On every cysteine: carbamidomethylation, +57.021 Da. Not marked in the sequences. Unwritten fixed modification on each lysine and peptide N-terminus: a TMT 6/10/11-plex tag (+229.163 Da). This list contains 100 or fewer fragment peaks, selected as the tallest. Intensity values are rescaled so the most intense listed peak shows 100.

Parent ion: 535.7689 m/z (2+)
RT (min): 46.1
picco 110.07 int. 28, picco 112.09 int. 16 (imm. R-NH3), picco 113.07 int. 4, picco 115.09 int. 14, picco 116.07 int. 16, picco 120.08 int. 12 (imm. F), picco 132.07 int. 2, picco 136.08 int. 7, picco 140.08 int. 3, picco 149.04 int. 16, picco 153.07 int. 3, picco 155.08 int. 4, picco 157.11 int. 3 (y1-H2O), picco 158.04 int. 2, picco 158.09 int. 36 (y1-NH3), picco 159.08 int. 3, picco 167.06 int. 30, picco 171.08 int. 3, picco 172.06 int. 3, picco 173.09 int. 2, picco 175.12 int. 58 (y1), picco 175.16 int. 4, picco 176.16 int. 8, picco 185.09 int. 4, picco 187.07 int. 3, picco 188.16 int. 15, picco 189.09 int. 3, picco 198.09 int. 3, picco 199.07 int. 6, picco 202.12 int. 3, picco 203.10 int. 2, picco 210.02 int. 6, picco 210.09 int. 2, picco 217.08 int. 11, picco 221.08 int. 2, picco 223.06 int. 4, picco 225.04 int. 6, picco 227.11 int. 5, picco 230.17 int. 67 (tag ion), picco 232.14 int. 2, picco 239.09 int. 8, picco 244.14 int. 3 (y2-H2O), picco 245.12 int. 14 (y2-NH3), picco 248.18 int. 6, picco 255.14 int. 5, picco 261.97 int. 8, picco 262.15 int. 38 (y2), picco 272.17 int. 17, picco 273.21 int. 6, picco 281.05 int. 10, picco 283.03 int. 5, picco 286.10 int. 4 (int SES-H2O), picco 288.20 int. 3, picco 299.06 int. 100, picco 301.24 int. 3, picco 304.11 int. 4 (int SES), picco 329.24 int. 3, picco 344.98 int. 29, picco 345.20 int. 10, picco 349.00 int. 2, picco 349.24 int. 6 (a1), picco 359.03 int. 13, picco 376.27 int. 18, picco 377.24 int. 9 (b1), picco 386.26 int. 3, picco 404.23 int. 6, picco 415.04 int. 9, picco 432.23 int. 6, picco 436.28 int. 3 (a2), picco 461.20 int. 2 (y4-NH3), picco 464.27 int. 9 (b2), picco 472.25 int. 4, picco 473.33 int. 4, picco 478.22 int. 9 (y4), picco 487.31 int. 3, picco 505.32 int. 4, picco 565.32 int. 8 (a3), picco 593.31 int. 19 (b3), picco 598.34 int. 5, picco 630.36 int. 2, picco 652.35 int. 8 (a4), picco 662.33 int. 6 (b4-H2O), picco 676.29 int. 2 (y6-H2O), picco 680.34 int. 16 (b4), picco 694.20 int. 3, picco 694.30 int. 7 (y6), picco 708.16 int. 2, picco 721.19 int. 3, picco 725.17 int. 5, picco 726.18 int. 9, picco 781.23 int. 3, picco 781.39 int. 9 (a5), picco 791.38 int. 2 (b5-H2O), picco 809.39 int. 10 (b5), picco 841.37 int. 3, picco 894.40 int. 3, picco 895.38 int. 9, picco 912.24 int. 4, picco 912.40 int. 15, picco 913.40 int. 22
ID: FSESESR - 95%
Mass error: -1.0 ppm
Share of listed intensity explained: 39%
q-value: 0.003
Source protein: Uncharacterized protein KIAA1671 (KIAA1671, Q9BY89)
Residues: 1668-1674

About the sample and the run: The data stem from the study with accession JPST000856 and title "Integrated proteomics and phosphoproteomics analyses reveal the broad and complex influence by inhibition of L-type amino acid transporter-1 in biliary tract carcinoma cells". This one is from Homo sapiens. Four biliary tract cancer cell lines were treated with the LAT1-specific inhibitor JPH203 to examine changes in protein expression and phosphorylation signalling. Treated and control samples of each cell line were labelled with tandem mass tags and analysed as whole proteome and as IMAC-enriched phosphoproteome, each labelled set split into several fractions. Conditions of this sample: strain: KKU-213; material: biliary tract cancer cells; extract: whole proteome. Digestion was done with trypsin. The experiment used Q Exactive as its mass spectrometer.